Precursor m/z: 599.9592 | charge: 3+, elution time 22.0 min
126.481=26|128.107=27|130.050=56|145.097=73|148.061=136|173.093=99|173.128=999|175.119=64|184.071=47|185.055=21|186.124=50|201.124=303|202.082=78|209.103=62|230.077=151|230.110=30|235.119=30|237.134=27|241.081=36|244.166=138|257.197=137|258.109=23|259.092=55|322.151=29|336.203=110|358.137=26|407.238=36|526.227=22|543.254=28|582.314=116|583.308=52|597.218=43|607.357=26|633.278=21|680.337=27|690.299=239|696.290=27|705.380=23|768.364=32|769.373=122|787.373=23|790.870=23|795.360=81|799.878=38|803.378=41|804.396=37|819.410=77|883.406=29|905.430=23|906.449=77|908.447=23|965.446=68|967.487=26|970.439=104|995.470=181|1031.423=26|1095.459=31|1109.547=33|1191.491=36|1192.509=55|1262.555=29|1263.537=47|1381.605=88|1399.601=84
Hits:
  TVVVHAGTDDLGKGGNEE, probability 0.90
Share of listed intensity explained: 53%
Backbone bonds with an ion: 8 of 17
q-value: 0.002
Protein match: Superoxide dismutase [Cu-Zn] (SMACR_05035, A0A8S9A5J0)
Neutral mass: 1796.856 Da
Fragment matches:
  173.128 a2
  201.124 b2
  690.299 y7
  995.470 b10
  148.061 y1
  336.203 int VVH
  1381.605 y14-H2O
  1399.601 y14
  209.103 int HA
  130.050 y1-H2O
  259.092 y2-H2O
  186.124 int GK
  803.378 y8
  407.238 int VVHA
  1191.491 y12
  230.110 int AGT
  1262.555 y13
  237.134 int VH
  607.357 b6
  790.870 y16-NH3²⁺
  633.278 y6

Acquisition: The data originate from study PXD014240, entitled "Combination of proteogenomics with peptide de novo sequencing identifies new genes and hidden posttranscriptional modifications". The origin of the sample is Sordaria macrospora. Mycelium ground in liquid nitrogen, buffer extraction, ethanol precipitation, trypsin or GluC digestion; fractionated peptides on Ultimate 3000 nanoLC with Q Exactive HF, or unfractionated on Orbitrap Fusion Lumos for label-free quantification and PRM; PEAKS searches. Conditions of this sample: strain: R19027 (wild type); genotype: wild type; genome: PRJNA391581; material: mycelium; time: 7 days; medium: BMM liquid medium; method: trypsin digestion, pH 8. Digestion protease: trypsin.